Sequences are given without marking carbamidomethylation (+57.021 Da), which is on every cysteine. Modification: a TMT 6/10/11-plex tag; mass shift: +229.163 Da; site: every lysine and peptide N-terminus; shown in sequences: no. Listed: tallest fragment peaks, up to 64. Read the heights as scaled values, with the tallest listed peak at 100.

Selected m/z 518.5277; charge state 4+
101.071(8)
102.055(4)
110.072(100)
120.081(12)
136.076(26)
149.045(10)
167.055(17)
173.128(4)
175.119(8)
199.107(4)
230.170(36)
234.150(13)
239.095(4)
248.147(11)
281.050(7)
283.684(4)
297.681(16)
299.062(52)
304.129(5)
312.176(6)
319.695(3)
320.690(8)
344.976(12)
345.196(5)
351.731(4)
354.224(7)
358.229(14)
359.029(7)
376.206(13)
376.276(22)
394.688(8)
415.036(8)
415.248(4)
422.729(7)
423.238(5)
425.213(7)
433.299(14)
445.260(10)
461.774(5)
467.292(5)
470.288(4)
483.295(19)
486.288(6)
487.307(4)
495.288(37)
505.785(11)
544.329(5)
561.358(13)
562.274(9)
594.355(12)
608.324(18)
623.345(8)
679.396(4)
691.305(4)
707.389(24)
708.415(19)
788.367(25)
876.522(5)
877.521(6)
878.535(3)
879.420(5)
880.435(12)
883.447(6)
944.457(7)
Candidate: QHVIYGTVGVPEHSYR
Certainty: 0.99
Molecular formula: C91[13C]4H144N25[15N]O26
Calculated mass: 2070.0850 Da
Precursor error: -1.6 ppm
Share of listed intensity explained: 45%
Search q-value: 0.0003
Labelled peaks: y1 (175.119) | y3 (425.213) | y4 (562.274) | y6 (788.367) | y6++ (394.688) | y8 (944.457) | b1 (358.229) | b2 (495.288) | b2++ (248.147) | b3 (594.355) | b3++ (297.681) | b4++ (354.224) | b7-H2O++ (505.785) | a2 (467.292) | Imm-Q (101.071) | Imm-E (102.055) | Imm-H (110.072) | Imm-Y (136.076) | whole tag (230.170)

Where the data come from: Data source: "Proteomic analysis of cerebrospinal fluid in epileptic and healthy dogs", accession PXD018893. Sample: Canis lupus familiaris. Recorded for this sample: material: cerebrospinal fluid. The proteins were cleaved with trypsin. Spectrometer: Q Exactive Plus.